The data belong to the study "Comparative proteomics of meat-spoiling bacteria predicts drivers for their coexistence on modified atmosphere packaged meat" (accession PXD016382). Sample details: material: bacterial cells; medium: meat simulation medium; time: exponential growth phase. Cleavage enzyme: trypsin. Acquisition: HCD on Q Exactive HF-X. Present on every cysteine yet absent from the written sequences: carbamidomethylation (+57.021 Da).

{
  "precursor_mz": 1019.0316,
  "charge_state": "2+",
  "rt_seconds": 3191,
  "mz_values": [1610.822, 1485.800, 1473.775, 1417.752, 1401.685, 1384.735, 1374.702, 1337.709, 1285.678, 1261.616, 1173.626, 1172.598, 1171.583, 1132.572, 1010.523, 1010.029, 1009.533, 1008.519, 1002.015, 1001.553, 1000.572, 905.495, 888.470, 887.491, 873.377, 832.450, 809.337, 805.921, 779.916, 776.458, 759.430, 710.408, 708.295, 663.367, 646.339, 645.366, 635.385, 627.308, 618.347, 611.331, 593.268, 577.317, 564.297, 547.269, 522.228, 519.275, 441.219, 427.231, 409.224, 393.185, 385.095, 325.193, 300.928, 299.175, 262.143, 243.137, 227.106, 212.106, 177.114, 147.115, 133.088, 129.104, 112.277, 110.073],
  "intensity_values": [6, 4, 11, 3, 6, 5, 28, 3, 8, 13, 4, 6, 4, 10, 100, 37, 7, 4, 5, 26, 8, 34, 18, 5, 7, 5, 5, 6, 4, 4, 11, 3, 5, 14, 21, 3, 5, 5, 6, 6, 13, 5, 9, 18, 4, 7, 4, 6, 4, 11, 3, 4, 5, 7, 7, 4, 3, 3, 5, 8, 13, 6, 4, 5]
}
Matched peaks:
147.115: y1 +K
262.143: y2 +D
393.185: y3 +M
522.228: y4 +E
593.268: y5 +A
708.295: y6 +D
1132.572: y10
1261.616: y11 +E
1374.702: y12 +I
1473.775: y13 +V
1610.822: y14 +H
805.921: y14++
299.175: b3 +QGI
427.231: b4 +Q
564.297: b5 +H
663.367: b6 +V
776.458: b7 +I
905.495: b8 +E
888.470: b16++
129.104: y1-H2O
409.224: b4-H2O
547.269: b5-NH3
646.339: b6-NH3
759.430: b7-NH3
887.491: b8-H2O
1000.572: b9-H2O
1001.553: b9-NH3
1010.029: parent-H2O++
1010.523: parent-NH3++
243.137: internal-IE
627.308: internal-PLTDAE
110.073: immonium H
Sequences that fit: {"QGIQHVIEIPLTDAEMDK": "99%"}
Mods: none; Share of listed intensity explained: 74%; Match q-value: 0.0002; From protein: L-lactate dehydrogenase (ldh, A0AAW9JQR5); Location: 284-301; Species: Carnobacterium maltaromaticum; Observed mass: 2036.049 Da